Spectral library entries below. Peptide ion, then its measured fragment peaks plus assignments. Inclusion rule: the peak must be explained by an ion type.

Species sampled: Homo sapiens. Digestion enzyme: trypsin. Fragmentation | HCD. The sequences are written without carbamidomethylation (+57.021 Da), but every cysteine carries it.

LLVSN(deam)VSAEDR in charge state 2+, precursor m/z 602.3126
159.113:2 "internal VS-CO"
175.119:19 "y1"
185.165:6 "internal LV-CO"
187.108:8 "internal VS"
199.180:79 "a2"
213.159:3 "internal LV"
227.175:78 "b2"
290.146:9 "y2"
302.134:8 "internal VSN(deam)"
326.243:6 "b3"
415.218:2 "internal LVSN(deam)"
419.187:2 "y3"
490.227:10 "y4"
577.255:36 "y5"
676.328:30 "y6"
791.353:23 "y7"
878.383:100 "y8"
977.451:94 "y9"
1090.541:5 "y10"
How sure: 99%

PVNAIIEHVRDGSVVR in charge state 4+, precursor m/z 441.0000
102.055:7 "E immonium"
110.071:15 "H immonium"
157.133:5 "internal AI-CO"
158.092:23 "y1-NH3"
169.133:54 "a2"
175.119:31 "y1"
185.127:7 "internal AI"
186.087:16 "internal NA"
197.128:12 "b2"
214.118:9 "internal VN"
249.098:5 "internal EH-H2O"
267.108:4 "internal EH"
274.187:5 "y2"
285.155:8 "internal VNA"
299.171:11 "internal NAI"
311.171:21 "b3"
342.192:11 "y9+++"
354.213:5 "a4"
382.207:40 "b4"
394.722:6 "y7++"
444.256:23 "y8++"
467.299:7 "a5"
495.294:8 "b5"
504.272:10 "y9-NH3++"
512.785:57 "y9++"
517.308:21 "y5"
568.300:10 "y10-H2O++"
577.306:63 "y10++"
625.336:5 "y11-NH3++"
625.839:5 "y11-NH3++ 13C"
632.339:8 "y6"
633.848:100 "y11++"
690.390:39 "y12++"
725.908:26 "y13++"
771.410:6 "y7-NH3"
774.419:5 "y14-NH3++"
782.930:17 "y14++"
870.479:8 "y8-NH3"
How sure: 99%